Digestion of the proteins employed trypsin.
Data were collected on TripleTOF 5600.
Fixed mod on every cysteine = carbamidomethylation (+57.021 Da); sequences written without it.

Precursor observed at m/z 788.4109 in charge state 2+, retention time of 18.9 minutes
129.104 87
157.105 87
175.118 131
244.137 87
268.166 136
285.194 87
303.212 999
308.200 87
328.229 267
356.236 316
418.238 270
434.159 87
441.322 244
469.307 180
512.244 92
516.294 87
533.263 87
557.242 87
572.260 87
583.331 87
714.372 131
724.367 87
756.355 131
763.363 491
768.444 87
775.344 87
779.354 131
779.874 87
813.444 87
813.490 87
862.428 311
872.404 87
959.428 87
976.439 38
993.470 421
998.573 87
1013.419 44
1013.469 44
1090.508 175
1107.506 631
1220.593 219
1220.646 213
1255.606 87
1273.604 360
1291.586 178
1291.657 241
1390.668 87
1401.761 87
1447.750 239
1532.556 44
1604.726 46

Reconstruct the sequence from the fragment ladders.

Precursor neutral mass is 1574.807 Da (m/z 788.4109, charge state 2+).

From the C-terminus, the y series, with water plus one proton (19.018) as its origin:
y1 175.118: +156.100 = R
y2 303.212: +128.094 = K
y3 418.238: +115.026 = D
y4 533.263: +115.025 = D
y6 763.363: +230.100 = perhaps E + T, or M + V (order unknown)
y7 862.428: +99.065 = V
y8 993.470: +131.042 = M
y9 1107.506: +114.036 = N
y10 1220.593: +113.087 = L/I
Remainder from the last y ion to MH+: 355.22 = a gap, not read here

b series from the N-terminal end, starting value H+ (1.007):
b? 285.194: +284.187 = perhaps K + R (order unknown)
b? 356.236: +71.042 = A
b? 469.307: +113.071 = L/I
b? 1273.604: +804.297 = a gap, not read here
Whole peptide (MH+, less water) minus the last b ion: 284.20 = perhaps K + R (order unknown)

Result: {284.187}ALNMV{230.100}DDKR, incomplete where a mass is shown. L is written for L/I.

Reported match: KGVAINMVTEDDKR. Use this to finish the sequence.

The gap of 284.187 is KGV, calculated 284.185.
The gap of 230.100 is TE, calculated 230.090.
The whole peptide comes to 1574.809 Da, against 1574.807 measured.

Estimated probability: 0.99
Matched peaks: 303.212 [y2] | 1107.506 [y9] | 763.363 [y6] | 993.470 [y8] | 1273.604 [b12] | 356.236 [b4] | 862.428 [y7] | 418.238 [y3] | 1447.750 [y13] | 1220.593 [y10] | 469.307 [b5] | 268.166 [b3-NH3] | 175.118 [y1] | 285.194 [b3] | 533.263 [y4] | 724.367 [y13(2+)] | 1255.606 [b12-H2O] | 976.439 [y8-NH3]